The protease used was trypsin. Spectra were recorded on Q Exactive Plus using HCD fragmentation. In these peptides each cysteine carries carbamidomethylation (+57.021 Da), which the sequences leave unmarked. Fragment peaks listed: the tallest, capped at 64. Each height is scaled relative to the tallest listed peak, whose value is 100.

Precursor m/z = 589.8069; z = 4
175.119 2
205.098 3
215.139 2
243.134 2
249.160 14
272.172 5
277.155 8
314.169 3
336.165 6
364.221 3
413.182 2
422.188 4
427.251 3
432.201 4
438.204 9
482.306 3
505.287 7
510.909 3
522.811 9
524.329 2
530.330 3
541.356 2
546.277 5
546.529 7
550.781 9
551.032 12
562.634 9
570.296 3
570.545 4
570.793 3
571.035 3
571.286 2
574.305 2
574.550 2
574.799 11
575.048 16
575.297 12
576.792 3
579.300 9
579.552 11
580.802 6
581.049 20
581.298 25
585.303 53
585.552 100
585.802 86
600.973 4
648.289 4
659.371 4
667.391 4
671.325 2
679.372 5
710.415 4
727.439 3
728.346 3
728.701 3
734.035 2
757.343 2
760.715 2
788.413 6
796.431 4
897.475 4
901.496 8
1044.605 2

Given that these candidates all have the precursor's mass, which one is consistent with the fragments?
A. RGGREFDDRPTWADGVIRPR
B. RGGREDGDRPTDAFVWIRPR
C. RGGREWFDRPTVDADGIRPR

Which one? B, RGGREDGDRPTDAFVWIRPR.

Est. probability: 99%
Fragment ions: y(1) at 175.119, y(2) at 272.172, b(6)^2+ at 336.165, y(5)^2+ at 364.221, b(8)-H2O^2+ at 413.182, b(8)^2+ at 422.188, b(4) at 427.251, b(12)^3+ at 438.204, y(12)^3+ at 505.287, b(14)^3+ at 510.909, y(8)^2+ at 522.811, y(4)-NH3 at 524.329, y(4) at 541.356, y(19)^4+ at 550.781, y(19)^4+ 13C at 551.032, y(14)^3+ at 562.634, prec-H2O^4+ at 585.303, prec-NH3^4+ at 585.552, prec-NH3^4+ 13C at 585.802, y(15)^3+ at 600.973, b(12)-NH3^2+ at 648.289, b(6) at 671.325, y(11)^2+ at 679.372, y(5)-NH3 at 710.415, y(5) at 727.439, b(7) at 728.346, y(19)^3+ at 734.035, b(14)-NH3^2+ at 757.343, y(8) at 1044.605
Further peaks fit a co-eluting peptide: LYIEEGAAIAK [z=2] - b(2) at 277.155, y(6) at 530.330, y(7) at 659.371, y(8) at 788.413, y(9) at 901.496